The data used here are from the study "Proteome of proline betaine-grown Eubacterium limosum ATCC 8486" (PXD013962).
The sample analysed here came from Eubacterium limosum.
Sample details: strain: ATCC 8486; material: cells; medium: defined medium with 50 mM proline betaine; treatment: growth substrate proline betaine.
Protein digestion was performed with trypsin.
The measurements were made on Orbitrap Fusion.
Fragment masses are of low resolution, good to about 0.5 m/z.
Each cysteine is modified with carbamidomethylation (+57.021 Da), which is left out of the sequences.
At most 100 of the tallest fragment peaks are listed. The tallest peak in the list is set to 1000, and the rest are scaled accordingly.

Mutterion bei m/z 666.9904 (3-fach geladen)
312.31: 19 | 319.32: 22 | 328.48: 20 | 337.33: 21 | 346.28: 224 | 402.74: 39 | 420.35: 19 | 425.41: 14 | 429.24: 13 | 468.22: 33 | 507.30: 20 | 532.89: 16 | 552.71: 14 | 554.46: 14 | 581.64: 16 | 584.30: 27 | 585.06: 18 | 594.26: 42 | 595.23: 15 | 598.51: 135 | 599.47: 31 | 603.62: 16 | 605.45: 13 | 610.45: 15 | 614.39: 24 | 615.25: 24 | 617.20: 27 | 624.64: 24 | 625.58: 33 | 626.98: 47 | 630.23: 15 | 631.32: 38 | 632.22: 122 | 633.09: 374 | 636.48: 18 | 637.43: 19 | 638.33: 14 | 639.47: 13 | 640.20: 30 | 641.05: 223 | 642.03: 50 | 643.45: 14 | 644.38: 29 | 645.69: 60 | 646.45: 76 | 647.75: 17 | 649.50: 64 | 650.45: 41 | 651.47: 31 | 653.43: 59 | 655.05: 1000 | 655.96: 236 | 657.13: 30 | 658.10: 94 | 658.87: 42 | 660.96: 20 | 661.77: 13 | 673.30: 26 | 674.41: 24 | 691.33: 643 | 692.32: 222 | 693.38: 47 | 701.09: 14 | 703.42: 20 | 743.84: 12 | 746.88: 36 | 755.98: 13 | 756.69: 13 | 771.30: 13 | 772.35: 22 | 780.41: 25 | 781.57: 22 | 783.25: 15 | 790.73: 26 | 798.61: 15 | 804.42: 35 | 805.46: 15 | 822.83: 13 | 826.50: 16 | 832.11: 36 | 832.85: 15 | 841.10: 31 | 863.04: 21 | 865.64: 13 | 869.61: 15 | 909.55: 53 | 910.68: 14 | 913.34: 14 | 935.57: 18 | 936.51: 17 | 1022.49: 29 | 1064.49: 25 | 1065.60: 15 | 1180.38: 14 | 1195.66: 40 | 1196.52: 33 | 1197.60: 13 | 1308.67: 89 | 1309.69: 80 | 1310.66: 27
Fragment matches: 319.32 [y3]; 507.30 [y5]; 594.26 [y6]; 691.33 [y7]; 346.28 [y7++]; 804.42 [y8]; 614.39 [y11++]; 772.35 [b7]; 1195.66 [b10]; 598.51 [b10++]; 1308.67 [b11]; 655.05 [b11++]; 703.42 [b12++]; 746.88 [b13++]; 841.10 [b15++]; 673.30 [y7-H2O]; 595.23 [y6 iso1]; 692.32 [y7 iso1]; 805.46 [y8 iso1]; 1196.52 [b10 iso1]; 1309.69 [b11 iso1]
Top candidate: KGWVTAEYEMLPSSTGSR
P(correct): 0.99
Other possibilities: n/a
Modifications: none
Monoisotopic mass: 1997.9517 Da
Error: -1.2 ppm
Explained intensity: 49%
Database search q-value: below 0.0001
Measured neutral mass: 1997.949 Da
Stretches of unproven order: K1-E7, Y8-M10, S14-T15, G16-R18